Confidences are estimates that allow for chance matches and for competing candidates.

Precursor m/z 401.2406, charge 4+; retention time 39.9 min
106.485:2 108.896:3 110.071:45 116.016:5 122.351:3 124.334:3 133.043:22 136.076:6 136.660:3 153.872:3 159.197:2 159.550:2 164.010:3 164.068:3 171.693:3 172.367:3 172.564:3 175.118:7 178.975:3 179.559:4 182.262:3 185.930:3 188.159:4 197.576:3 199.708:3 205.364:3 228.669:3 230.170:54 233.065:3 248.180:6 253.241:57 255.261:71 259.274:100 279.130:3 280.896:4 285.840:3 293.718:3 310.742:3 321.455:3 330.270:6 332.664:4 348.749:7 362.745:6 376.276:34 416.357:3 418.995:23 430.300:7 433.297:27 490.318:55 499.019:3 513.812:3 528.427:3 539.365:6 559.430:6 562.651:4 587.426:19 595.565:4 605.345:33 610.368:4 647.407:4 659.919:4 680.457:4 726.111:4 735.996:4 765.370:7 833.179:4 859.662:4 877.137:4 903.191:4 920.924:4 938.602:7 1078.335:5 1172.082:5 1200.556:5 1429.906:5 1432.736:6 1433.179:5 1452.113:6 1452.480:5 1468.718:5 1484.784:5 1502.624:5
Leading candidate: (tmt)-K(tmt)HLC(cam)DGGK(tmt)
Match confidence: confident
Close rivals: none in contention
Modified residues: a TMT 6/10/11-plex tag on the N-terminus, a TMT 6/10/11-plex tag on K1, carbamidomethylation on C4 and a TMT 6/10/11-plex tag on K8 | Calculated monoisotopic mass: 1600.9328 Da | Cleavages seen: 7 of 7 | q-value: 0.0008 | Species: Mytilus galloprovincialis | Neutral mass: 1600.933 Da | Residues the ladder does not order: none
Interpreted peaks: H immonium (110.07); C(cam) immonium (133.04); intact tag (230.17); b2++ (362.75); y1 (376.28); y2 (433.30); y3 (490.32); a1 (559.43); b1 (587.43); y4 (605.35); y5 (765.37)

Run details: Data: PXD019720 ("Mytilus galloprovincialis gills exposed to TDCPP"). Species of origin: Mytilus galloprovincialis. The protease here was trypsin. The instrument in this experiment was LTQ Orbitrap Elite.